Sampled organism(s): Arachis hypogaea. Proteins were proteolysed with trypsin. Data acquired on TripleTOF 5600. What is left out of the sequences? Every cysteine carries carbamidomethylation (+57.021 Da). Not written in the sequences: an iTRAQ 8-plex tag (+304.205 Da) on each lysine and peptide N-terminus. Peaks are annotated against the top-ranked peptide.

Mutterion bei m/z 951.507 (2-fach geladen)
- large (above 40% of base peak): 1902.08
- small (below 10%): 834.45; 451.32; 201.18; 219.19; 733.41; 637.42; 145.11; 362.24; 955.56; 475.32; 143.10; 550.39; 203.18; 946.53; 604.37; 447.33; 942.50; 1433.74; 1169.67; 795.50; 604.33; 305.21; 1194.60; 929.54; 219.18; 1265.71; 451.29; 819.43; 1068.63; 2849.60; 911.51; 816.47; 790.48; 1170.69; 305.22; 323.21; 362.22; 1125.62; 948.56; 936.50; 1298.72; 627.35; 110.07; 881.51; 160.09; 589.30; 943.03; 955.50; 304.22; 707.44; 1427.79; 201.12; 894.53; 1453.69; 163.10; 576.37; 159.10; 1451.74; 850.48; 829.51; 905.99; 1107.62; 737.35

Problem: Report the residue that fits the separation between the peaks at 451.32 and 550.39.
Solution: It works out to 99.07, which fits valine (V) (residue mass 99.07).

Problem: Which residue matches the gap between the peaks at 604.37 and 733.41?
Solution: Peak-to-peak difference 129.04; matches glutamate (E), residue mass 129.04.

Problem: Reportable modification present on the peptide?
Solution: Negative.

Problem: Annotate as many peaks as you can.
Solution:
* 451.32 = y1
* 550.39 = y2
* 637.42 = y3
* 795.50 = y5
* 955.50 = y6
* 1169.67 = y8
* 1298.72 = y9
* 475.32 = b2
* 604.37 = b3
* 733.41 = b4
* 834.45 = b5
* 1194.60 = b8
* 1451.74 = b11
* 1433.74 = b11-H2O
* 447.33 = a2
* 576.37 = a3
* 943.03 = parent-NH3^2

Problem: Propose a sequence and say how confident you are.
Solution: GIEETICSASVK, confident

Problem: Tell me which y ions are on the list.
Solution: y1, y2, y3, y5, y6, y8 and y9.